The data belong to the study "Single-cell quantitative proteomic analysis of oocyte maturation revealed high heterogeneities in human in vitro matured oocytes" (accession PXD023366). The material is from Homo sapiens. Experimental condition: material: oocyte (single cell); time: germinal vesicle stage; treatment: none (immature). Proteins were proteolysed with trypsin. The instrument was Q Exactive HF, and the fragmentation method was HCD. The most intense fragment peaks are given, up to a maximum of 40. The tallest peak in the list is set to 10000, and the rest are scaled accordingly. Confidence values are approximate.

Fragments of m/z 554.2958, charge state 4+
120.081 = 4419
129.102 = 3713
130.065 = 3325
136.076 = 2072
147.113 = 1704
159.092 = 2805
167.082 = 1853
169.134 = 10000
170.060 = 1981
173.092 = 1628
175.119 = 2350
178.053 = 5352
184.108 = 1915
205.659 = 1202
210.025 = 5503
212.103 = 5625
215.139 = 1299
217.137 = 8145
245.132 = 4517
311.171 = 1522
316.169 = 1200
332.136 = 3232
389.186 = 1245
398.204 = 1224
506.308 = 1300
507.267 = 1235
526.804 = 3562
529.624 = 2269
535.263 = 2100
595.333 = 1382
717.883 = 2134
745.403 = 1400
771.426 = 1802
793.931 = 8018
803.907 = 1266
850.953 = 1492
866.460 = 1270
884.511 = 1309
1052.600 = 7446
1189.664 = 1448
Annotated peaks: 120.081 [imm F], 173.092 [int AT], 175.119 [y1], 184.108 [int PN-CO], 212.103 [int PN], 217.137 [a2], 245.132 [b2], 316.169 [b3], 398.204 [int PSNV], 506.308 [y4], 526.804 [y10++], 529.624 [y15+++], 535.263 [int PSNVH], 595.333 [y11++], 745.403 [y14++], 771.426 [y7], 793.931 [y15++], 850.953 [y16++], 884.511 [y8], 1052.600 [y10], 1189.664 [y11]
Peptide call: LMATPNPSNVHPALGAHFIAR
Conf.: 0.99
Close rivals: none
Chemical formula: C99H156N30O26S | Mass error: +0.6 ppm | Explained intensity: 55% | Bonds covered: 11 of 20